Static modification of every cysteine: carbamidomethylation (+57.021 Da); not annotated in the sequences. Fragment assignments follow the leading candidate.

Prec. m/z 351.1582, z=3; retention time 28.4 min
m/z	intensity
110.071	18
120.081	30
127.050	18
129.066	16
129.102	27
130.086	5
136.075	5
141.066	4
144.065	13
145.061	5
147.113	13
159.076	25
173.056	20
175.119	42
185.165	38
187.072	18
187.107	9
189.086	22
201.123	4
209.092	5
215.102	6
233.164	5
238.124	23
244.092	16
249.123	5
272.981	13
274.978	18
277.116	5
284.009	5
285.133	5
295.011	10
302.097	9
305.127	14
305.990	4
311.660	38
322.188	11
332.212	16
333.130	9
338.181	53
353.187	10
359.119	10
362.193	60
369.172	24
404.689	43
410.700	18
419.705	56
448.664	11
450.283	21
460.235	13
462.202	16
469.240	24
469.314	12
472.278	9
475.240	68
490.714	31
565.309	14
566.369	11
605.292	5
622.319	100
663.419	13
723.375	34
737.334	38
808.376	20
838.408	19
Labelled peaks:
imm. H 110.071
imm. F 120.081
b2 129.066
imm. Y 136.075
internal-GD-CO 145.061
internal-DA-CO 159.076
internal-GD 173.056
y1 175.119
internal-DA 187.072
y3^2 238.124
b3 244.092
internal-FH 285.133
internal-DAD 302.097
y4^2 311.660
y2 338.181
internal-GDAD 359.119
y5^2 369.172
y6^2 404.689
y7^2 462.202
y3 475.240
y8^2 490.714
y5 737.334
y6 808.376
Plausible peptides:
1) AGDADFHYR (confidence 0.99)
Molecular formula: C46H62N14O15 | Calculated mass: 1050.4519 Da | Bonds covered: 8 of 8 | From protein: Chloride channel CLIC-like protein 1 (CLCC1, Q96S66) | Taxon: Homo sapiens | Order not shown by the fragments: none

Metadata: Species of origin: Homo sapiens. The technique used to fragment the peptides was HCD.